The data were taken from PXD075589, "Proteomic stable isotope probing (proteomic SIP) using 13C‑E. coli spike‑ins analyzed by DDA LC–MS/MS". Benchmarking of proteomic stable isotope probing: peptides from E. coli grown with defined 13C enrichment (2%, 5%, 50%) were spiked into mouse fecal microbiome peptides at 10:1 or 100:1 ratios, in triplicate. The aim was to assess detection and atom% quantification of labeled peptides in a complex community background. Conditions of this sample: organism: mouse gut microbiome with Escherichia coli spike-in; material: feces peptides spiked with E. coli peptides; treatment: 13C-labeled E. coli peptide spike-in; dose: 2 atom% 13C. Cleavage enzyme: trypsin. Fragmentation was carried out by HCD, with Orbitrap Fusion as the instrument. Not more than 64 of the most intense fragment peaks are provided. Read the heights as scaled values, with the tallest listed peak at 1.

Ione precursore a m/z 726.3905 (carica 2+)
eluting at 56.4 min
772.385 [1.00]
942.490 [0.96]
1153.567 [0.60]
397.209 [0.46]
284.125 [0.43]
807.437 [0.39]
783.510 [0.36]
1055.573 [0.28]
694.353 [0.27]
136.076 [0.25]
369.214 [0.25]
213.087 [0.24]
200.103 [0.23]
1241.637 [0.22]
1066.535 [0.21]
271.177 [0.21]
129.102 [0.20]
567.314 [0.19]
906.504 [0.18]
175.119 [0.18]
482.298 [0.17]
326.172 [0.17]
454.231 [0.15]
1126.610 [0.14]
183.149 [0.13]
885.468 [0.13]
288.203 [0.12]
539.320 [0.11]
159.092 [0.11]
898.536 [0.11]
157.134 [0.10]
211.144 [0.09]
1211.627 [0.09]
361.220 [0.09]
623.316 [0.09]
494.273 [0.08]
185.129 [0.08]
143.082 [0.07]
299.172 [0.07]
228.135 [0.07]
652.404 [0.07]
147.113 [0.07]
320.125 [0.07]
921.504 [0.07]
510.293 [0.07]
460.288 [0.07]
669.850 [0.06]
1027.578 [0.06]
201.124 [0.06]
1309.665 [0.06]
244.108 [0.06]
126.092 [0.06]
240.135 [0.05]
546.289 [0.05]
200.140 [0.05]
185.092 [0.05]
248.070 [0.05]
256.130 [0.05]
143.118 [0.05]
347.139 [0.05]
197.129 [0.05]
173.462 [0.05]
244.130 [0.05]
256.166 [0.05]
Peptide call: LPDAIGIPEEELR - 0.99
Elemental formula: C64H106N16O22; Calculated mass: 1450.7668 Da; Precursor error: -0.2 ppm; Intensity explained: 57%; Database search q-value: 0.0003; Precursor neutral mass: 1450.766 Da; Stretches of unproven order: P8-E9
Explained peaks: y6 at 772.39, y8 at 942.49, b4 at 397.21, internal PDA at 284.13, y9 at 1055.57, a4 at 369.21, internal PD at 213.09, y11 at 1241.64, y2-NH3 at 271.18, b6 at 567.31, y1 at 175.12, a5 at 482.30, b3 at 326.17, internal PDAIG at 454.23, y10 at 1126.61, a2 at 183.15, y7 at 885.47, y2 at 288.20, a6 at 539.32, internal AI-CO at 157.13, b2 at 211.14, internal AI at 185.13, b5 at 510.29, y12^2 at 669.85, y4 at 546.29, internal PD-CO at 185.09
Likely co-fragmented peptide: AAGVSC[Carbamidomethyl]VIAETFAR (2+, m/z 726.37): b2 at 143.08, b3 at 200.10, b4 at 299.17, y4 at 494.27, y5 at 623.32, y6 at 694.35, y7 at 807.44, y8 at 906.50, y9 at 1066.54, y10 at 1153.57, y12 at 1309.67